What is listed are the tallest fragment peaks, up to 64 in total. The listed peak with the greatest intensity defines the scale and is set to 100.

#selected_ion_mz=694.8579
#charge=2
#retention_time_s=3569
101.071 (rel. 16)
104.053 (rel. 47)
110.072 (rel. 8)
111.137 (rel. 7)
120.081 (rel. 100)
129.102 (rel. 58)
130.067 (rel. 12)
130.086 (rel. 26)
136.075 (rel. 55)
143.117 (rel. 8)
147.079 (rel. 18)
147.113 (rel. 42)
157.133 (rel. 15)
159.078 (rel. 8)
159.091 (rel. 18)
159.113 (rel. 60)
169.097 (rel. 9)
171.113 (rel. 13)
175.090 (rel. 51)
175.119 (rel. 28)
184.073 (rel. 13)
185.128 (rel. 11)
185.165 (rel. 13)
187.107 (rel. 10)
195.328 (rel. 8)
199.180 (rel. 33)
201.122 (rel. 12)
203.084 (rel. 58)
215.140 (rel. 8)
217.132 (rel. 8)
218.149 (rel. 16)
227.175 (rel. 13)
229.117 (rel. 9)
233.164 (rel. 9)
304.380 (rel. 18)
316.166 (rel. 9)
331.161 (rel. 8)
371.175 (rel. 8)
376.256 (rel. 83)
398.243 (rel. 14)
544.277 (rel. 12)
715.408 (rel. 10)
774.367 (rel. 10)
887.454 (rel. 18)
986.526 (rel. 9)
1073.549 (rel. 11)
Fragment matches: 147.11 -> y1 +K | 218.15 -> y2 +A | 544.28 -> y4 +YY | 774.37 -> y6 +TE | 887.45 -> y7 +L | 986.53 -> y8 +V | 1073.55 -> y9 +S | 203.08 -> b2 +MA | 316.17 -> b3 +L | 129.10 -> y1-18 | 130.09 -> y1-17 | 201.12 -> y2-17 | 175.09 -> a2 | 104.05 -> imm(M) | 136.08 -> imm(Y)
Peptide: MALSVLTEYYAK
Posterior probability: 0.99
Modifications: none | Elemental formula: C64H101N13O19S | Calculated monoisotopic mass: 1387.7057 Da | Matched intensity: 42% | From protein: Uncharacterized protein (PCOR1329_LOCUS29300, A0ABN9SFB4) | Location: 10-21 | Precursor neutral mass: 1387.701 Da | Order not fixed by the main ion series: M1-A2, T7-E8

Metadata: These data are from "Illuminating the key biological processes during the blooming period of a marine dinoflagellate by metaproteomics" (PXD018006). This sample is of Prorocentrum donghaiense origin. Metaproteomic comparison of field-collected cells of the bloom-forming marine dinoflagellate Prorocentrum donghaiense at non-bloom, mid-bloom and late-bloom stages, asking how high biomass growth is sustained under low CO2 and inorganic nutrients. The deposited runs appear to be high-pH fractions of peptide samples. Proteolysis was carried out with trypsin. The spectra come from Q Exactive HF, and fragmentation was by HCD.